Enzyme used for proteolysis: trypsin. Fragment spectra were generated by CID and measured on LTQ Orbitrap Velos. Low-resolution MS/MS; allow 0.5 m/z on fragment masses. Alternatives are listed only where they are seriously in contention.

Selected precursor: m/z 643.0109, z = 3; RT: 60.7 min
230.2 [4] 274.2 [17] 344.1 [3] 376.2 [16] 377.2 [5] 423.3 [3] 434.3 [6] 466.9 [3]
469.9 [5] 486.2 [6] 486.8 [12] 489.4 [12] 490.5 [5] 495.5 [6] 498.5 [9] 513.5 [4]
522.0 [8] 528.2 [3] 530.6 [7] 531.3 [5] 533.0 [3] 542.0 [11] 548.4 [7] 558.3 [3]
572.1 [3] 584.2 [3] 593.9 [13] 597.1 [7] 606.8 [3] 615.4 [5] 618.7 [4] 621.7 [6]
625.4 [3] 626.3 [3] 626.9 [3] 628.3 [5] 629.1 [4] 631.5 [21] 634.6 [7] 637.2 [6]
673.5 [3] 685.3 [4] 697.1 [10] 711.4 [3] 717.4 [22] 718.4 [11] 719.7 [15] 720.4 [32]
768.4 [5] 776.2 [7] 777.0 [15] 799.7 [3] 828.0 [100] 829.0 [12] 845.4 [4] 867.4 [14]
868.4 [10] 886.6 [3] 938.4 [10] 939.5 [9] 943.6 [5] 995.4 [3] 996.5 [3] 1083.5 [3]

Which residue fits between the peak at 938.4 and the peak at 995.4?
The residue mass of glycine (G) is 57.0, which matches the gap of 57.0.

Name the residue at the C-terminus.
K, that is, lysine.

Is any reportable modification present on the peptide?
Yes. To be listed: a TMT 6/10/11-plex tag on the N-terminus, oxidation on M1, N-ethylmaleimide on C10 and a TMT 6/10/11-plex tag on K12.

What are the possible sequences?
(+229.16)-M(+15.99)YDLVAGSQC(+125.05)LK(+229.16) (firm)

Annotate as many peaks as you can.
y1 at 376.2 | y2 at 489.4 | y3 at 717.4 | y4 at 845.4 | y4²⁺ at 423.3 | y6²⁺ at 495.5 | b4 at 768.4 | b5 at 867.4 | b6 at 938.4 | b7 at 995.4 | b7²⁺ at 498.5 | b8²⁺ at 542.0 | b10²⁺ at 719.7 | y2 iso1 at 490.5 | y3 iso1 at 718.4